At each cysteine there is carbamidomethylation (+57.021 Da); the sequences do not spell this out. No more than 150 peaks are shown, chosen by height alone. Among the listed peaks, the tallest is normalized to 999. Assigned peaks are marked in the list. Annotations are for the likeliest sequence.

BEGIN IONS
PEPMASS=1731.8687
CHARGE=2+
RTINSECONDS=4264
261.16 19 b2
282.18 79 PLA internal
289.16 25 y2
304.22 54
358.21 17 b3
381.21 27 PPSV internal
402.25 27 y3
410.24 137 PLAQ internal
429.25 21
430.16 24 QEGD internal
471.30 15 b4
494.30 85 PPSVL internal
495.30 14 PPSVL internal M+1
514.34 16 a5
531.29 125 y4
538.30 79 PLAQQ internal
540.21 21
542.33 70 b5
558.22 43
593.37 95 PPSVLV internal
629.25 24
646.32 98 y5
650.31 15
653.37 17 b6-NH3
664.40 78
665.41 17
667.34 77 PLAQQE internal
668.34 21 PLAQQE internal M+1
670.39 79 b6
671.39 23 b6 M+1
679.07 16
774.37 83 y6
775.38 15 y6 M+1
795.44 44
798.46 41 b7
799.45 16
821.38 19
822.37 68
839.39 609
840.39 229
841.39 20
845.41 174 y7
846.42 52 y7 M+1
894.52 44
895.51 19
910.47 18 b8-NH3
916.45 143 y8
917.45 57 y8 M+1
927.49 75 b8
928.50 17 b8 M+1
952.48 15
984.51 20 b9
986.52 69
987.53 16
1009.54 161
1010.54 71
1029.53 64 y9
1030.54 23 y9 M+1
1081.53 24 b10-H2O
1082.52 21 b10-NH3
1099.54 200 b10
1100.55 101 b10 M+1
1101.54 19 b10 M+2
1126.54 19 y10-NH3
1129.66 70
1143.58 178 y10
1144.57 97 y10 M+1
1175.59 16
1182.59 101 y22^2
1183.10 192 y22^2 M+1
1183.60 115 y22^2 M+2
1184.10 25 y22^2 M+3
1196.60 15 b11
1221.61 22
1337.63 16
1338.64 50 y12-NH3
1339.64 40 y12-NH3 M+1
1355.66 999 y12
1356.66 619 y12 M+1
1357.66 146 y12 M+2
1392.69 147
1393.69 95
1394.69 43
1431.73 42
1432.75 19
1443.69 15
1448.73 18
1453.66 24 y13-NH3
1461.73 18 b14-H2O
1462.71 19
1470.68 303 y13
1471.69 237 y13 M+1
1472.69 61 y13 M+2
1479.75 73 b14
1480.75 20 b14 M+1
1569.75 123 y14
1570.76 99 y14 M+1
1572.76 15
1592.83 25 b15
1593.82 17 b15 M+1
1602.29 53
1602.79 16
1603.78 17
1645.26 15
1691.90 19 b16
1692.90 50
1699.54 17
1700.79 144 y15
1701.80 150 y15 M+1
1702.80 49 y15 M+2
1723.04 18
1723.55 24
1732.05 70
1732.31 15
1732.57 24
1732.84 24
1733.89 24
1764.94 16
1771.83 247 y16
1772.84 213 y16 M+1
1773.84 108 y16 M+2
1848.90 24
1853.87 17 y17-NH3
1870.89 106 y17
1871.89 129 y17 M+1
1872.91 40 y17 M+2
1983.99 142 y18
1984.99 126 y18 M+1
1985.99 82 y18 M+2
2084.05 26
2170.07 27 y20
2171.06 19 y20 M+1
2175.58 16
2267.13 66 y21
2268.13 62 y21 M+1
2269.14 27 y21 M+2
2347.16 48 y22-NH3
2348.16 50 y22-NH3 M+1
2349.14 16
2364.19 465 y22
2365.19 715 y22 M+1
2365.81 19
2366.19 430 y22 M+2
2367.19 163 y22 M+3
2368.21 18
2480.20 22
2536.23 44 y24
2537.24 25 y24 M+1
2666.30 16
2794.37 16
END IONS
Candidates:
1. FLPLAQQEGDPPSVLVAMVDPDNLAAQDELNR [confident, 99%]
Modified residues: none
Molecular formula: C151H240N40O51S
Theoretical neutral mass: 3461.7137 Da
Precursor mass error: +2.6 ppm
Backbone bonds with an ion: 27 of 31
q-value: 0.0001
Protein: General secretion pathway protein E (gspE, Q55155)
Location: 118-149
Observed mass: 3461.723 Da

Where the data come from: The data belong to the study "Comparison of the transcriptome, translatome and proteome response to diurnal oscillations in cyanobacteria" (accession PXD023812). Organism: Synechocystis sp. PCC 6803 substr. GT-I. Sample conditions: strain: PCC 6803 substrain GT-I; material: cells; medium: BG-11; setting: turbidostat photobioreactor, artificial day-night light regime, 7% CO2. Digestion: trypsin. Recorded with HCD fragmentation (instrument: Q Exactive HF).